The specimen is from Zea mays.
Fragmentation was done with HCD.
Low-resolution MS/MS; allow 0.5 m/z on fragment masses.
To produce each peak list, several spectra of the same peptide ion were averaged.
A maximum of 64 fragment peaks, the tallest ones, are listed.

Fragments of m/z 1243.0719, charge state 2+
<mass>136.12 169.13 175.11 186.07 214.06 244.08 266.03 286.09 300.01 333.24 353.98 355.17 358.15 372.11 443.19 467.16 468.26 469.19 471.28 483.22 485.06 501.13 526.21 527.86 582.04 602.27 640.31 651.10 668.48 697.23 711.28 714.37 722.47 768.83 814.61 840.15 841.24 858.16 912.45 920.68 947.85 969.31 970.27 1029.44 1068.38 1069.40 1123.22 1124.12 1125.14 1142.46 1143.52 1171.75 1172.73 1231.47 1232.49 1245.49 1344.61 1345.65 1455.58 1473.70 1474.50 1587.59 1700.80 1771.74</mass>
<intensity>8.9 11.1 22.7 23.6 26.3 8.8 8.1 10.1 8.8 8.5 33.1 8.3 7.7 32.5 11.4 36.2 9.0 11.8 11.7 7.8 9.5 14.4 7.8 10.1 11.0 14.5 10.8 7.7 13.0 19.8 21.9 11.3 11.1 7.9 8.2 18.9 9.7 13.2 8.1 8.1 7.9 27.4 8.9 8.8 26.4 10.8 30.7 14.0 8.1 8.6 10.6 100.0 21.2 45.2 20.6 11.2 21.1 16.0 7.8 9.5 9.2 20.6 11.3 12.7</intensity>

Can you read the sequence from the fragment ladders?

The precursor at m/z 1243.0719, charge 2+, has a neutral mass of 2484.129 Da.

y fragments, read from the C-terminus, starting with one water and one proton (19.018):
y1 175.11: +156.09 = R
y3 467.16: +292.05 = possibly E + Y (order not shown)
y4 582.04: +114.88 = D
y5 711.28: +129.24 = E
y6 840.15: +128.87 = E
y7 969.31: +129.16 = E
y8 1068.38: +99.07 = V
y9 1231.47: +163.09 = Y
y10 1344.61: +113.14 = L/I
y11 1473.70: +129.09 = E
y12 1587.59: +113.89 = N
y13 1700.80: +113.21 = L/I
y14 1771.74: +70.94 = A
Beyond the last y ion, up to the whole peptide (MH+): 713.40 = residues not identified by this step

Start at 1.007 (a proton) and follow the b series from the N-terminus:
b2 214.06: +213.05 = possibly G + R, or N + V (order not shown)
b4 372.11: +158.05 = possibly A + S, or G + T (order not shown)
b5 471.28: +99.17 = V
b7 714.37: +243.09 = possibly D + K/Q, or E + N, or G + W, or R + S (order not shown)

The steps fix {213.05}{158.05}V{243.09}ALNELYVEEED{292.05}R, where a mass stands for residues that they leave open. Leu and Ile weigh the same, so both are written L.

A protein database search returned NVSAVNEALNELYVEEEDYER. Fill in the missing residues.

- NV: calculated 213.111, observed 213.05
- SA: calculated 158.069, observed 158.05
- NE: calculated 243.086, observed 243.09
- YE: calculated 292.106, observed 292.05
The peptide's calculated mass is 2484.129 Da.

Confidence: secure
Peak assignments:
* 1231.47 = y9
* 467.16 = y3
* 353.98 = b4-18
* 372.11 = b4
* 969.31 = y7
* 1068.38 = y8
* 214.06 = b2
* 186.07 = a2
* 175.11 = y1
* 711.28 = y5
* 1344.61 = y10
* 1587.59 = y12
* 1232.49 = y9 iso1
* 697.23 = b7-17
* 840.15 = y6
* 1345.65 = y10 iso1
* 1771.74 = y14
* 471.28 = b5
* 443.19 = a5
* 714.37 = b7
* 1700.80 = y13
* 582.04 = y4
* 1069.40 = y8 iso1
* 286.09 = y2-18
* 841.24 = y6 iso1
* 1473.70 = y11
* 468.26 = y3 iso1
* 136.12 = immonium Y
* 970.27 = y7 iso1
* 1455.58 = y11-18